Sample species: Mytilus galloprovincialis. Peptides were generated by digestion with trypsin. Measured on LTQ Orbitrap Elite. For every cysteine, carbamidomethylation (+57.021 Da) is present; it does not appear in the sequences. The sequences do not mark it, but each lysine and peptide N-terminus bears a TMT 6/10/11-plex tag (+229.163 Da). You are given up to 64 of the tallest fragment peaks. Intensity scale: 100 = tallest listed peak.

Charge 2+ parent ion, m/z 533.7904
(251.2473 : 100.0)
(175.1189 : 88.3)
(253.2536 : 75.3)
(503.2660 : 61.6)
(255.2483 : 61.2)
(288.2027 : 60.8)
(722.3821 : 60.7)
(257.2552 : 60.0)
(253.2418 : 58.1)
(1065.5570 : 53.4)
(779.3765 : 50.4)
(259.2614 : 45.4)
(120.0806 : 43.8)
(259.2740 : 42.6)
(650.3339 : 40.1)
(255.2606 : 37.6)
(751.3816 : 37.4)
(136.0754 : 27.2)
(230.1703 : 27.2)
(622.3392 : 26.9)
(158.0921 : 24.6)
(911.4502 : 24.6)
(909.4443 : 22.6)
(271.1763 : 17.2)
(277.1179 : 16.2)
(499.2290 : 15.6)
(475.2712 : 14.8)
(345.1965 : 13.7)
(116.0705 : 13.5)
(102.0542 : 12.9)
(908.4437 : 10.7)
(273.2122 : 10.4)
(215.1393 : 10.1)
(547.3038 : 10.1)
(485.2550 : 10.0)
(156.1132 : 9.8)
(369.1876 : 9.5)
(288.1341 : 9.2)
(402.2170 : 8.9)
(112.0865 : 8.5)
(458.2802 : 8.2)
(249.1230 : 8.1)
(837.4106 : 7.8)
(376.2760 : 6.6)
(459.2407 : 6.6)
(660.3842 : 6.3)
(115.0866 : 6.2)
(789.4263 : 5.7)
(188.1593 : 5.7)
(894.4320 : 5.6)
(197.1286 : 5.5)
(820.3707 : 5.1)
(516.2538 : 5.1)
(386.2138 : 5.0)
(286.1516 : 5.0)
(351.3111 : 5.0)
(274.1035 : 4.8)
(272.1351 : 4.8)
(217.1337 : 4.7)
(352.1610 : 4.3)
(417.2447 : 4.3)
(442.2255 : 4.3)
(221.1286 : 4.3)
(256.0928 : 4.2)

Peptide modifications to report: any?
No.

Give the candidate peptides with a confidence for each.
DGTFELR (prob. 0.99)

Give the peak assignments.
[(175.1189, "y1"), (288.2027, "y2"), (417.2447, "y3"), (722.3821, "y6"), (345.1965, "b1"), (402.2170, "b2"), (503.2660, "b3"), (650.3339, "b4"), (779.3765, "b5"), (158.0921, "y1-NH3"), (271.1763, "y2-NH3"), (485.2550, "b3-H2O"), (475.2712, "a3"), (622.3392, "a4"), (751.3816, "a5"), (102.0542, "immonium E"), (112.0865, "immonium R-NH3"), (120.0806, "immonium F"), (230.1703, "intact tag")]

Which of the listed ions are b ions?
b1, b2, b3, b4 and b5.

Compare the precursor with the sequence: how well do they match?
Against the calculated m/z of 533.7902, the error is +0.5 ppm.

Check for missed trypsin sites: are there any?
Zero missed sites.

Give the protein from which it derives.
Filamin (MGAL_10B000650, A0A8B6DL76), residues 1885 to 1891.